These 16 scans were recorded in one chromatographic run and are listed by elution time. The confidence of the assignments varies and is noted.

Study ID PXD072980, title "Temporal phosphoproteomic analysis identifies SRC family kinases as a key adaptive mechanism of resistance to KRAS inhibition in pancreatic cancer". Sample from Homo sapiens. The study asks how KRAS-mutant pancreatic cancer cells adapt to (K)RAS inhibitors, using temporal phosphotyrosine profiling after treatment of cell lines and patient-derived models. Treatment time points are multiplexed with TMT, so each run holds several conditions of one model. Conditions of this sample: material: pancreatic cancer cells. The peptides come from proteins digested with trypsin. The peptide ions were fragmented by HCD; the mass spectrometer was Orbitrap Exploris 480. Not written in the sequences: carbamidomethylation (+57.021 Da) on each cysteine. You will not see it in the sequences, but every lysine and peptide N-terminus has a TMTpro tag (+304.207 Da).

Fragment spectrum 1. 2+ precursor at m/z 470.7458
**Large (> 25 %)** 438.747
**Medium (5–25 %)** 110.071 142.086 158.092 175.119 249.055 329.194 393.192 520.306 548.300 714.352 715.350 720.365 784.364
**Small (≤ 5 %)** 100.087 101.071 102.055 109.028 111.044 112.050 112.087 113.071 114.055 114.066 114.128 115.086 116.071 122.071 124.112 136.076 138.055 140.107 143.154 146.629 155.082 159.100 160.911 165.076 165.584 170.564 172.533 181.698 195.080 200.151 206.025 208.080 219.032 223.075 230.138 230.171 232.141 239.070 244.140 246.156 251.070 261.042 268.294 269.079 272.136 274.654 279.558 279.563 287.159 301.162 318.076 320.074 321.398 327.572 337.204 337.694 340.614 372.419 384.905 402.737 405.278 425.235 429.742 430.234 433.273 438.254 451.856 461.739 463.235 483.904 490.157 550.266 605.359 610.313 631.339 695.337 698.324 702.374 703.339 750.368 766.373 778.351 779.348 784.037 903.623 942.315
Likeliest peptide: no reliable match

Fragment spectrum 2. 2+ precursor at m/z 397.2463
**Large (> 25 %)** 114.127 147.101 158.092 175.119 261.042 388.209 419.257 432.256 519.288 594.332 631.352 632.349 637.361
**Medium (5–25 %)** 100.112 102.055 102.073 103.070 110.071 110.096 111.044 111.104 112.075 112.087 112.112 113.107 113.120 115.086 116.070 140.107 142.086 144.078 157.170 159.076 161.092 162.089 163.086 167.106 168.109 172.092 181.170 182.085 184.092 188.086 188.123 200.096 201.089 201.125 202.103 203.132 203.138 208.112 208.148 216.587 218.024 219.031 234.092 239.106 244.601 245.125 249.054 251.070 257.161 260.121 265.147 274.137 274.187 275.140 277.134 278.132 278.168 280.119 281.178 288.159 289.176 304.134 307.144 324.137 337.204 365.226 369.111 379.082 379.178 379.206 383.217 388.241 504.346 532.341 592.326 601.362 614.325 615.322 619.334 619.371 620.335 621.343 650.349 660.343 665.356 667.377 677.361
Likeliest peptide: unidentified

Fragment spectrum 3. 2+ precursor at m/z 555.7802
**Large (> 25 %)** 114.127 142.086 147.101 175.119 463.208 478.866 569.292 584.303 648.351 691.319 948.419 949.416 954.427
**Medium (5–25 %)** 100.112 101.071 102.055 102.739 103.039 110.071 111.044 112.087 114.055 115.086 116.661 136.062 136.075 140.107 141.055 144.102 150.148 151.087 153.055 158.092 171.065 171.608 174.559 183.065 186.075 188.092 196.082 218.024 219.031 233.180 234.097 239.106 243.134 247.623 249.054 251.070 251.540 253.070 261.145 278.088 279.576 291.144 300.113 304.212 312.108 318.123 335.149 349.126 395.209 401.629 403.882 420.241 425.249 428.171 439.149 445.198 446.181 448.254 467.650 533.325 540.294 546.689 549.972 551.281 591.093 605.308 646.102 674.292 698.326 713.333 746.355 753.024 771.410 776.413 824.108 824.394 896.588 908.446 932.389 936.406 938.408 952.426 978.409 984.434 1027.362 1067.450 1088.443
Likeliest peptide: unknown

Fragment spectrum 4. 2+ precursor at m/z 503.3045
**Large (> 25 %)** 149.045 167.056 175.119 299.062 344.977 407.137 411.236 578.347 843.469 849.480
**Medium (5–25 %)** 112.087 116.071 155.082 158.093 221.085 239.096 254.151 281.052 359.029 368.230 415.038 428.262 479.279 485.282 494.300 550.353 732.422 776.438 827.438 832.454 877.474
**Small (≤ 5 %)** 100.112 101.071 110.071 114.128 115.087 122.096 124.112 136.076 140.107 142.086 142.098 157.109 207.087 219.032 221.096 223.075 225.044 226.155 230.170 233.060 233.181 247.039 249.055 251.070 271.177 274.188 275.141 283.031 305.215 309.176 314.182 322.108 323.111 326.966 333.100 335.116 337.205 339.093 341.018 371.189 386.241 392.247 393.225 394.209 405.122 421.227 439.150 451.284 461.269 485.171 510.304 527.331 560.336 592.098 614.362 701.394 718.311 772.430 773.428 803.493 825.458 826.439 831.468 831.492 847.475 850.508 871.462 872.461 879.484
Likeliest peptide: SSVPGVR - 50%
Peak annotations:
Imm-R-NH3	112.09
y1-H2O	157.11
y1-NH3	158.09
y1	175.12
internal VPG	254.15
y2	274.19
tag ion	305.22
y3-NH3	314.18
b1	392.25
y4-NH3	411.24
y4	428.26
a2	451.28
b2-H2O	461.27
b2	479.28
precursor-H2O(2+)	494.30
y5-NH3	510.30
y5	527.33
a3	550.35
b3-H2O	560.34
b3	578.35
y6	614.36
b5	732.42
a6	803.49
b6	831.49

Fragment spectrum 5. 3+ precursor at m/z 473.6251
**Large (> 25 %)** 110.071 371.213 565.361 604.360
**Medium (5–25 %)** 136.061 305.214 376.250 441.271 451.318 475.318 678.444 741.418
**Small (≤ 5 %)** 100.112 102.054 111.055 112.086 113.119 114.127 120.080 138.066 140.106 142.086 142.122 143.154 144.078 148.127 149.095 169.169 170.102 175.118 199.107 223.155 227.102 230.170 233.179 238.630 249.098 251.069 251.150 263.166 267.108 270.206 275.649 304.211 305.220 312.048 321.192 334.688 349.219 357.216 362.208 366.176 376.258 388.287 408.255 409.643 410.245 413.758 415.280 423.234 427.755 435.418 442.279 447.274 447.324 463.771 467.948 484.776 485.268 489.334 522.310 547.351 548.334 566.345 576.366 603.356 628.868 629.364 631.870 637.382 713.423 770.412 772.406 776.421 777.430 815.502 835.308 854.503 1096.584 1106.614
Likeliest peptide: AVEHINK - 95%
Peak annotations:
Imm-E	102.05
Imm-H	110.07
internal HI-CO	223.16
internal EH-H2O	249.10
internal HI	251.15
internal EH	267.11
tag ion	305.21
b4-H2O(2+)	362.21
internal VEH	366.18
b4(2+)	371.21
b1	376.25
y4(2+)	408.26
b5(2+)	427.76
a2	447.32
y1	451.32
y5-H2O(2+)	463.77
precursor-NH3(3+)	467.95
b2	475.32
b6(2+)	484.78
y6(2+)	522.31
y2-H2O	547.35
y2-NH3	548.33
y2	565.36
a3	576.37
b3	604.36
y3	678.44
a4	713.42
b4	741.42
y4	815.50
b5	854.50

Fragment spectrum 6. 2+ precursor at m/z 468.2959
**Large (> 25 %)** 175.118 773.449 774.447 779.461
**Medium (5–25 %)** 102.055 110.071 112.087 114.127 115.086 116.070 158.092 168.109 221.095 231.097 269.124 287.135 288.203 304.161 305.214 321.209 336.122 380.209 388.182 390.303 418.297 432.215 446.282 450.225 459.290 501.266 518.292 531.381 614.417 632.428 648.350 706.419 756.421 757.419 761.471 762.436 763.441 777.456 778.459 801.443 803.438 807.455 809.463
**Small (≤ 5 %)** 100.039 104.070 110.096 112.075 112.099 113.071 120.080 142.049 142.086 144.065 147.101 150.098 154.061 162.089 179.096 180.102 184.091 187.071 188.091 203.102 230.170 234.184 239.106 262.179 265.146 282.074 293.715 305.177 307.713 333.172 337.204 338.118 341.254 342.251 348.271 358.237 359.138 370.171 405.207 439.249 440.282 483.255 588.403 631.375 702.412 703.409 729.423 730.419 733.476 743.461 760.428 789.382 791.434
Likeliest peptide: not identified

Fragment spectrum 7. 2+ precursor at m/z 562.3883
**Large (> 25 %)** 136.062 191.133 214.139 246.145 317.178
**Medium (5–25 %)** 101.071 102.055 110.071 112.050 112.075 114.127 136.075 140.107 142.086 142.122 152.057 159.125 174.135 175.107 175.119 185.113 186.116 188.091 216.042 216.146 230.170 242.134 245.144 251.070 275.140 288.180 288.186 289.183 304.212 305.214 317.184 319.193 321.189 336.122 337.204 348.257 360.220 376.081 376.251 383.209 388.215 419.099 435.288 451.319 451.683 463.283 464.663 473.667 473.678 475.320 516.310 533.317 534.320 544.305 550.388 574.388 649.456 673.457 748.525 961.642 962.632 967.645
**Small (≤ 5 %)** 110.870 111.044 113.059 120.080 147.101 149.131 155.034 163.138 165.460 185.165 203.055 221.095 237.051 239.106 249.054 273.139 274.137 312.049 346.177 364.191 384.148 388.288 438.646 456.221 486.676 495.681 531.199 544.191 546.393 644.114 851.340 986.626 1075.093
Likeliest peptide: unidentified

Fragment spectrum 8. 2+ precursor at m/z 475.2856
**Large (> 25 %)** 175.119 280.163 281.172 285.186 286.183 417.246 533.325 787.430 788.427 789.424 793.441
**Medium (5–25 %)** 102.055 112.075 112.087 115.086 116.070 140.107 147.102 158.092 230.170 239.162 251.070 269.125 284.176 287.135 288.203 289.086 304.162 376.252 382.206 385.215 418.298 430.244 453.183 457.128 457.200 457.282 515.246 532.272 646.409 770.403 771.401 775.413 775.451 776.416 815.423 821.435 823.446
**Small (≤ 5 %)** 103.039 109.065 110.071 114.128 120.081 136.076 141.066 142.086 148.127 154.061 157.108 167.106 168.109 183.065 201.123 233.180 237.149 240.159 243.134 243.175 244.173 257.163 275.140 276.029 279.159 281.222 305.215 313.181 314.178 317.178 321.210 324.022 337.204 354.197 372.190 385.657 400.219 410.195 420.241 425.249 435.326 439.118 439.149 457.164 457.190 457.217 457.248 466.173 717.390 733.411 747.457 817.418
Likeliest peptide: unknown

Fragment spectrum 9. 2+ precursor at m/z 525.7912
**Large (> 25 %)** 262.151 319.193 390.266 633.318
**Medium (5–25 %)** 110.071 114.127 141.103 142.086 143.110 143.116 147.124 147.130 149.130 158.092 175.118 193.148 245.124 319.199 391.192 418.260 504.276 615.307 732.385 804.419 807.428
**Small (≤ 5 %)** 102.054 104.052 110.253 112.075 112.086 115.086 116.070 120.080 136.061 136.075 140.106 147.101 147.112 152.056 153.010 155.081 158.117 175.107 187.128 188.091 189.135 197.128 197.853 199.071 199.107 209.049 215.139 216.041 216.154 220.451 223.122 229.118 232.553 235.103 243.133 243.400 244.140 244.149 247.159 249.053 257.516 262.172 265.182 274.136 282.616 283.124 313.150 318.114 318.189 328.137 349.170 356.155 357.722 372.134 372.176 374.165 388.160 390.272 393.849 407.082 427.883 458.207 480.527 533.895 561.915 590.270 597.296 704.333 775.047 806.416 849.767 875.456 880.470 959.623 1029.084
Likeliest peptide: unassigned

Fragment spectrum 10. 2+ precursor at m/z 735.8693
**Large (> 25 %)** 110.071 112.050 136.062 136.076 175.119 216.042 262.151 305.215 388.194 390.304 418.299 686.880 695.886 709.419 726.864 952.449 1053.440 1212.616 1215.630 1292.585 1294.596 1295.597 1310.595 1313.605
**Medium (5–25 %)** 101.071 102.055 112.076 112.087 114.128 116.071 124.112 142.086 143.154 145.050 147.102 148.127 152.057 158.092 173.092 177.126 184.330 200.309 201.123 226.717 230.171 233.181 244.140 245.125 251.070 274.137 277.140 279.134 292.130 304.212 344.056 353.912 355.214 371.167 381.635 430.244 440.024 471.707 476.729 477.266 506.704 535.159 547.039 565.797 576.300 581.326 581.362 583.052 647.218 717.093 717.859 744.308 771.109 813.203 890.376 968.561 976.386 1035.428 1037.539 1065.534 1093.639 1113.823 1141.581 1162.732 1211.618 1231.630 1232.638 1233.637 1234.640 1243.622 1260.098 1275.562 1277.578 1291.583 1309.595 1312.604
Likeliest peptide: no peptide assigned

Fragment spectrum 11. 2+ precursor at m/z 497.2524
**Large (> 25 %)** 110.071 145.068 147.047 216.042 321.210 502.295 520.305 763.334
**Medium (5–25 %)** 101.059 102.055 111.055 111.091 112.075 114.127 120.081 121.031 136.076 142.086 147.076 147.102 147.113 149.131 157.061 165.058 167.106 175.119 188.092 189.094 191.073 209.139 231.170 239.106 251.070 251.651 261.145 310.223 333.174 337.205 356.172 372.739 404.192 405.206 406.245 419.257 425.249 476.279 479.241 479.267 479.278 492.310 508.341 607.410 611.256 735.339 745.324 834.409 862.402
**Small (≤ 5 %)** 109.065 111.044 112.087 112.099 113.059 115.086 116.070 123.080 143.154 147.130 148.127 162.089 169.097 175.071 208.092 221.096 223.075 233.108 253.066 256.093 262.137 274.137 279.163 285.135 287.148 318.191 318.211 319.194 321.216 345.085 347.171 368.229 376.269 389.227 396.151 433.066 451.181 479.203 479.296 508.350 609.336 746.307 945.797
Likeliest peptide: no peptide assigned

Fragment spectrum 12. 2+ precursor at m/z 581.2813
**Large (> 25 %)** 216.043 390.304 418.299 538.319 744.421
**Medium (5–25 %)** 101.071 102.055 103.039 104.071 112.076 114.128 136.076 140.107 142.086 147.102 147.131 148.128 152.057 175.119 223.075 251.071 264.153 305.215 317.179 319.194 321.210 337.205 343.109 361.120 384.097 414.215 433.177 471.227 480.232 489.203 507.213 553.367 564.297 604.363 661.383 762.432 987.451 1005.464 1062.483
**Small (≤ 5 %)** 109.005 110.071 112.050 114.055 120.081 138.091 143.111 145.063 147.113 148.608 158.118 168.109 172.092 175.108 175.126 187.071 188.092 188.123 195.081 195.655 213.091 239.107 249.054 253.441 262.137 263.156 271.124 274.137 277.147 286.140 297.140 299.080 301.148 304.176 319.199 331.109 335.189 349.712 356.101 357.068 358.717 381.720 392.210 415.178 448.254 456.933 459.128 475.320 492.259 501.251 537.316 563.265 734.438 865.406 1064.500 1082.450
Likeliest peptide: not identified

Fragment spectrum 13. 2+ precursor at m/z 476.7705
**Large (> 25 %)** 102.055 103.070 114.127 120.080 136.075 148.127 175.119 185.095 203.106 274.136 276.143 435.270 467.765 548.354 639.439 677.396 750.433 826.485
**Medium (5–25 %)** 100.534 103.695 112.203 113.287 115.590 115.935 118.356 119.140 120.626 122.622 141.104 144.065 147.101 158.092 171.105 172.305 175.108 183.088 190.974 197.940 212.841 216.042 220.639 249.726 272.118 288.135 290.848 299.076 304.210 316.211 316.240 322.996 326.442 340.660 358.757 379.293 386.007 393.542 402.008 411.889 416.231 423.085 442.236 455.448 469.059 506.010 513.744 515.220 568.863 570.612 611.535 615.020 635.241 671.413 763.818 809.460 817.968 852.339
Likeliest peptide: no peptide assigned

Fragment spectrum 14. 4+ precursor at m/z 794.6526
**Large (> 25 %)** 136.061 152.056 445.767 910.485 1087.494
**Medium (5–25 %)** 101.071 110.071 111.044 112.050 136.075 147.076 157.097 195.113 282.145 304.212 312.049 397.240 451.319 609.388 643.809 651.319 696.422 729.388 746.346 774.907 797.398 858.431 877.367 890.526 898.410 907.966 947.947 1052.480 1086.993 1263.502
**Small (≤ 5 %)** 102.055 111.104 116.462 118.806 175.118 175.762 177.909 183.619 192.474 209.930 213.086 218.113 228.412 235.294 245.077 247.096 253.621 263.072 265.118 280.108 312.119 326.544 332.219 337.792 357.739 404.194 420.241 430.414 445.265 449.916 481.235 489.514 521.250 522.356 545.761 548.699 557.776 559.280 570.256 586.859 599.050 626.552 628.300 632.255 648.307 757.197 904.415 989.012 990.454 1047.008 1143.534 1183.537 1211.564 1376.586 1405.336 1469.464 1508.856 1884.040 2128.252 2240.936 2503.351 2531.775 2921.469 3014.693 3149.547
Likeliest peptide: DVYDIPPSHTTQGVY[Phospho]DIPPSSAK - 60%; else DVY[Phospho]DIPPSHTTQGVYDIPPSSAK - 35%
Too few site-determining ions to place the modification firmly.
Peak annotations (top candidate):
Imm-Q	101.07
Imm-H	110.07
Imm-Y	136.08
internal PPS	282.15
y5(2+)	397.24
b1	420.24
y6(2+)	445.77
y1	451.32
y2	522.36
y3	609.39
y4	696.42
b4	797.40
b13(2+)	858.43
y6	890.53
b14(2+)	907.97
b5	910.49
b16(2+)	1086.99
b16(2+) iso1	1087.49
b17(2+)	1143.53
b18-NH3(2+)	1183.54

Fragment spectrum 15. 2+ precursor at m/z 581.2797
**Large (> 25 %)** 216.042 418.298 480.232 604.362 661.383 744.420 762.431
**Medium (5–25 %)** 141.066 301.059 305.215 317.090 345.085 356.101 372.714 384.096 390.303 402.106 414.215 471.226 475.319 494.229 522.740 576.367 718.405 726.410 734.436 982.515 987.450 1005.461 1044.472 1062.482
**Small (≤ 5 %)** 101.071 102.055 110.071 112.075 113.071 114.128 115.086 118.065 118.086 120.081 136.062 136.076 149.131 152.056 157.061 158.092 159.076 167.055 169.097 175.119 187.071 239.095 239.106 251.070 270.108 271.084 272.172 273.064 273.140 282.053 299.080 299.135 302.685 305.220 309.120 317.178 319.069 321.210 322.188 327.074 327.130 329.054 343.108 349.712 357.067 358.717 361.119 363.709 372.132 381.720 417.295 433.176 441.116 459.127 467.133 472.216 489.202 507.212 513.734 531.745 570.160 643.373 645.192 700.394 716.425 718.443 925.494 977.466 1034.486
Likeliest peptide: not identified

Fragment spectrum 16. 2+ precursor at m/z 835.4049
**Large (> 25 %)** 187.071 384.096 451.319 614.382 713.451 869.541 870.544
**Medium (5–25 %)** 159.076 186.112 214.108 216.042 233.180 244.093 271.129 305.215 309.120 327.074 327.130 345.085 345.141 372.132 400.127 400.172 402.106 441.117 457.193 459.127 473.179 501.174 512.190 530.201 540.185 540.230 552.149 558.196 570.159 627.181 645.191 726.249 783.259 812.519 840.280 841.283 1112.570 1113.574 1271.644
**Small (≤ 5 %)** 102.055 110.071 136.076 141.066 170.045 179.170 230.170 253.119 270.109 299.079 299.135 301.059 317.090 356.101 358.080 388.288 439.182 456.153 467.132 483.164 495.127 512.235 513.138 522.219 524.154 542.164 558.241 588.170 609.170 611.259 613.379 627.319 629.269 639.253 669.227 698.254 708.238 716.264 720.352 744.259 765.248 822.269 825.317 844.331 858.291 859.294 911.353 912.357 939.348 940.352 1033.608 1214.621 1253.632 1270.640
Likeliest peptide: unknown